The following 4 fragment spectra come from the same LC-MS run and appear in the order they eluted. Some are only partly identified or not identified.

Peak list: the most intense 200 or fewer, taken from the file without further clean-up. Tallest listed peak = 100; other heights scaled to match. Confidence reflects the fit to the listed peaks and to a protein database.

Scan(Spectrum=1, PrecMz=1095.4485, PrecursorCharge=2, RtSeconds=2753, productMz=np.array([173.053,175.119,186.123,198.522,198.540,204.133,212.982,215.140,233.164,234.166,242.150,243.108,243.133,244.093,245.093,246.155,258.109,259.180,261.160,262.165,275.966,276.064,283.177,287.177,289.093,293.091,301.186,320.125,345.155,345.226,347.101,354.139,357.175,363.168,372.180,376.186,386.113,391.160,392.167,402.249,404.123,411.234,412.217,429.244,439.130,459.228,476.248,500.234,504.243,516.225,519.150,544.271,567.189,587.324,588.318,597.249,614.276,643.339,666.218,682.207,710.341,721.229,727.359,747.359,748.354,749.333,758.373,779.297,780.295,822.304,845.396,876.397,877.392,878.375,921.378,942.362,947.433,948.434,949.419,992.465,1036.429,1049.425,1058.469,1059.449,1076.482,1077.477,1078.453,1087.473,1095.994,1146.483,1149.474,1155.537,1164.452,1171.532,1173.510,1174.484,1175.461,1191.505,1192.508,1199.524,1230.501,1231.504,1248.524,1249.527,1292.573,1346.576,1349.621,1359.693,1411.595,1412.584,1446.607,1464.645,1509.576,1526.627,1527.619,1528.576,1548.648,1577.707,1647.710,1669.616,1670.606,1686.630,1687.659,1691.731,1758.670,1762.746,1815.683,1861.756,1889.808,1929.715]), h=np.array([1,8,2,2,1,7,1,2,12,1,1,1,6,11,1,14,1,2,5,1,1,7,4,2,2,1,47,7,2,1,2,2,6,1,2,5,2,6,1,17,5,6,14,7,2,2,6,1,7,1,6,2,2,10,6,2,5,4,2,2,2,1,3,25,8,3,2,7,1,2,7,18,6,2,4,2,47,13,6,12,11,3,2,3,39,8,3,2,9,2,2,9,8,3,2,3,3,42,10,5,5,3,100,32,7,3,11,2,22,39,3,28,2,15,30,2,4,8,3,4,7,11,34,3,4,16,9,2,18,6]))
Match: none found
Some peaks fit a peptide that may have been co-isolated: LFDGAC[Carbamidomethyl]DYGNEAEC[Carbamidomethyl]GQGVAR [z=2] - y1 175.119, y2 246.155, b2 261.160, y3 345.226, b3 376.186, y4 402.249, b5 504.243, y6 587.324, y7 747.359, y8 876.397, b8 942.362, y9 947.433, y10 1076.482

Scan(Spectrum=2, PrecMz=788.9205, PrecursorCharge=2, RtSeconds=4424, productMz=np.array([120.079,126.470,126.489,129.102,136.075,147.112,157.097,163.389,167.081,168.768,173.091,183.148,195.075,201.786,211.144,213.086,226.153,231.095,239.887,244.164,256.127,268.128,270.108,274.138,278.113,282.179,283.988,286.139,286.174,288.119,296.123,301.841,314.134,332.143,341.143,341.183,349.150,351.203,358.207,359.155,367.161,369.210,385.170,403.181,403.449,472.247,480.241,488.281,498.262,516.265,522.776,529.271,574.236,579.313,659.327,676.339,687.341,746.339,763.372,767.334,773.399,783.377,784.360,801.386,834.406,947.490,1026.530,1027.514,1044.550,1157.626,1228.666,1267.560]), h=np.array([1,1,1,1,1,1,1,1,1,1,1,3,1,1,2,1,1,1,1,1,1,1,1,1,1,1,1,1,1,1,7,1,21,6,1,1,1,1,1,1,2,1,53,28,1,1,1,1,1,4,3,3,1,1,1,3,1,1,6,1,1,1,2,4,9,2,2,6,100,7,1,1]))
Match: not identified

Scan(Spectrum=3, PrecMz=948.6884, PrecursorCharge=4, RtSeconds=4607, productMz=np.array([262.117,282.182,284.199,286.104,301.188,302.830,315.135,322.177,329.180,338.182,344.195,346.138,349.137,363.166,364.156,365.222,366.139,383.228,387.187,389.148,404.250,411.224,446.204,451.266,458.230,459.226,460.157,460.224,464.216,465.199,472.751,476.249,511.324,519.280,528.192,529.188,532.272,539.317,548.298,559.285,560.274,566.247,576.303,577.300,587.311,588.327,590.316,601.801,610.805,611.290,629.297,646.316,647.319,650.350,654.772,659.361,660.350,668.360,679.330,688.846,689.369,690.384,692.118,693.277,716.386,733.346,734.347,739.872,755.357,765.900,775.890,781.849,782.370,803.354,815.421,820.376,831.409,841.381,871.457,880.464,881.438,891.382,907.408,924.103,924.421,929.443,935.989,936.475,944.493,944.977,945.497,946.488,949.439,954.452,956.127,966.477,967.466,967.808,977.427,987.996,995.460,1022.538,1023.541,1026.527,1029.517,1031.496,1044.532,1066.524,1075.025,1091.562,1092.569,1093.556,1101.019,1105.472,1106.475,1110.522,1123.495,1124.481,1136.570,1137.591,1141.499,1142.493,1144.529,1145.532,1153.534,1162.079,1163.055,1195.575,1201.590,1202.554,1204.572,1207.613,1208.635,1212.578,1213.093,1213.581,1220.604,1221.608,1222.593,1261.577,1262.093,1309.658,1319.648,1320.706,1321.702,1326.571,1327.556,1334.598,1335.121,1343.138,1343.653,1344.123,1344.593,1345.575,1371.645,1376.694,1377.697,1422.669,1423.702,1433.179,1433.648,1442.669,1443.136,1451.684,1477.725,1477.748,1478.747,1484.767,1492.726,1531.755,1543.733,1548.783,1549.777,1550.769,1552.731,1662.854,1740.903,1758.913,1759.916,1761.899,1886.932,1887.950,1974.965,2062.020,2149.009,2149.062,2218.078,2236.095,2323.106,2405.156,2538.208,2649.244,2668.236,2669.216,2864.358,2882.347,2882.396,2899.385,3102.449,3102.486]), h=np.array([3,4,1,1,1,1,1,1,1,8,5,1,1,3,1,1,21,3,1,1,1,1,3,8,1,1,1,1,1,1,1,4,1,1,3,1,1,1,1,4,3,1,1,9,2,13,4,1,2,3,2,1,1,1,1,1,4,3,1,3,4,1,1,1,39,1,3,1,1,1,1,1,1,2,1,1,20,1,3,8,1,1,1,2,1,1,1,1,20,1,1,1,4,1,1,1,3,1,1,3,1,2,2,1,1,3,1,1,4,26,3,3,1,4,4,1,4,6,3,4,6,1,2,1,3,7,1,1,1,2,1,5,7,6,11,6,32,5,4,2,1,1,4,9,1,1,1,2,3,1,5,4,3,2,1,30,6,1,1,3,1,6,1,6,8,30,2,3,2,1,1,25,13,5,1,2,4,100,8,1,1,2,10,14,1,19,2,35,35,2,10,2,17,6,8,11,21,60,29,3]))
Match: unassigned
Some peaks fit a peptide that may have been co-isolated: VLAEYLANGYLVADSGLK [z=2] - b3 284.199, y4 404.250, y5 519.280, b5 576.303, y6 590.316

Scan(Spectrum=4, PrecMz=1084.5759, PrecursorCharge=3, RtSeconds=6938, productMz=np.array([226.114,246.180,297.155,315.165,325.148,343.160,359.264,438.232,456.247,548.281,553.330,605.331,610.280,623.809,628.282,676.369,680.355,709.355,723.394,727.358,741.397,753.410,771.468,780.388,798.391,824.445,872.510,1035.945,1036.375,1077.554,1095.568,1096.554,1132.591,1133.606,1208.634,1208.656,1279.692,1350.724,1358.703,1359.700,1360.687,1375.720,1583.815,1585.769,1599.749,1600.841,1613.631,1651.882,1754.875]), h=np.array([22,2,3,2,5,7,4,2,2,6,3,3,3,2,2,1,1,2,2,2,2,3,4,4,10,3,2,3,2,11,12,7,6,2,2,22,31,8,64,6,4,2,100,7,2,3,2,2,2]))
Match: unidentified
Some peaks fit a peptide that may have been co-isolated: EGGVLGDVAPTVLAAM[Oxidation]GLPQPEEMTGQNLLVK [z=3] - y2 246.180, b4 343.160, y3 359.264, b5 456.247, b8 727.358, y7 771.468, b12 1095.568, b13 1208.656, b14 1279.692, b15 1350.724, y12 1358.703, y14 1583.815

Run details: Taxonomy: Sordaria macrospora. Sample details: strain: R19027 (wild type); genotype: wild type; genome: PRJNA391581; material: mycelium; time: 7 days; medium: BMM liquid medium; method: trypsin digestion, pH 8. The protein sample was treated with trypsin for digestion.